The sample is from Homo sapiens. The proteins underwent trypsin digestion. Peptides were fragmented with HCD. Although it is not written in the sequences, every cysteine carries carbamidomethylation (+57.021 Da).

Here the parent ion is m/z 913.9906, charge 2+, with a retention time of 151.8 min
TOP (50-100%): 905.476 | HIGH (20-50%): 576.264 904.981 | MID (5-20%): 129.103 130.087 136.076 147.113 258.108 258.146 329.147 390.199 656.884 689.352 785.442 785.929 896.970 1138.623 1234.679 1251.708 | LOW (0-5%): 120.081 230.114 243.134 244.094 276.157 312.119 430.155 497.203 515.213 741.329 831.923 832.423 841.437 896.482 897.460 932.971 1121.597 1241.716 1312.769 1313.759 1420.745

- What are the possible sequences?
  QEAADAALRVLIGENEK, probability 0.99

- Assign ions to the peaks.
  129.103 is y1-H2O, 130.087 is y1-NH3, 147.113 is y1, 230.114 is a2, 244.094 is int EN, 258.108 is b2, 258.146 is y2-H2O, 276.157 is y2, 312.119 is b3-NH3, 329.147 is b3, 390.199 is y3, 430.155 is int GENE, 497.203 is b5-H2O, 515.213 is b5, 576.264 is y5, 656.884 is y12++, 689.352 is y6, 785.442 is y15++, 831.923 is b16-H2O++, 832.423 is b16-NH3++, 841.437 is y16-NH3++, 904.981 is p-H2O++, 905.476 is p-NH3++, 1121.597 is b11-NH3, 1138.623 is b11, 1234.679 is b12-NH3, 1241.716 is y11, 1251.708 is b12, 1312.769 is y12, 1420.745 is b14-NH3

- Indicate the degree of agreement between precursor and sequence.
  theoretical_mz=913.9840; error=+7.3 ppm.

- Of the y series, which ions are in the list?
  y1, y2, y3, y5, y6, y11, y12 and y15.